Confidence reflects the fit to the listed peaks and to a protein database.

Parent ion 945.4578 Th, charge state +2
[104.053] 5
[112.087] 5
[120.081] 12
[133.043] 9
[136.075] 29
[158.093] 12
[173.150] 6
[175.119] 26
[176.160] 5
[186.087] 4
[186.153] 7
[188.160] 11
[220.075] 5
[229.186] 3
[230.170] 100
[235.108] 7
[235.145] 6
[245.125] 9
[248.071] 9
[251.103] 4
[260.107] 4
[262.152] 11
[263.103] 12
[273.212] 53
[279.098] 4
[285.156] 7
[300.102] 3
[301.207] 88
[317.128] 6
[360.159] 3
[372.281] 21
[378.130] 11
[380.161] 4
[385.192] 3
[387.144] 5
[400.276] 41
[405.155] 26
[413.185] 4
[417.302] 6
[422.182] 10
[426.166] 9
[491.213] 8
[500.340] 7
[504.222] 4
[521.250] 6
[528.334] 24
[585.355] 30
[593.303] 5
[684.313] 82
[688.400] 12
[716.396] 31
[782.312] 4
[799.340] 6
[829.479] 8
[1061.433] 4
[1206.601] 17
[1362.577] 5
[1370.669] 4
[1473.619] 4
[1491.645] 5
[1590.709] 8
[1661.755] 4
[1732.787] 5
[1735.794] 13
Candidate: [TMT6plex]-AVQGMLDFDYVC[Carbamidomethyl]SR
Posterior probability: 99%
Calculated monoisotopic mass: 1888.9014 Da; Precursor error: -0.2 ppm; Explained intensity: 88%; Bond coverage: 12 of 13; Source protein: ATP-citrate synthase (ACLY, P53396)
Ion assignments: 175.119 = y1+, 262.152 = y2+, 422.182 = y3+, 521.250 = y4+, 684.313 = y5+, 799.340 = y6+, 1061.433 = y8+, 1362.577 = y11+, 301.207 = b1+, 400.276 = b2+, 528.334 = b3+, 585.355 = b4+, 716.396 = b5+, 829.479 = b6+, 1206.601 = b9+, 158.093 = y1-NH3+, 245.125 = y2-NH3+, 405.155 = y3-NH3+, 504.222 = y4-NH3+, 782.312 = y6-NH3+, 1473.619 = y12-NH3+, 273.212 = a1+, 372.281 = a2+, 500.340 = a3+, 688.400 = a5+, 186.087 = internal QG, 220.075 = internal C[Carbamidomethyl]S-CO, 235.108 = internal DF-CO, 248.071 = internal C[Carbamidomethyl]S, 251.103 = internal DY-CO, 260.107 = internal VC[Carbamidomethyl], 263.103 = internal DF, 279.098 = internal DY, 285.156 = internal VQG, 317.128 = internal QGM, 360.159 = internal MLD, 378.130 = internal DFD, 426.166 = internal FDY, 491.213 = internal LDFD, 104.053 = Imm-M, 112.087 = Imm-R-NH3, 120.081 = Imm-F, 133.043 = Imm-C(cam), 136.075 = Imm-Y, 230.170 = tag ion

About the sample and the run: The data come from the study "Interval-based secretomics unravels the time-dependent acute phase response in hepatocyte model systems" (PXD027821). Taxonomy: Homo sapiens. Sample details: material: secretome (cell culture supernatant). Protein digestion was performed with trypsin. Measured on Q Exactive.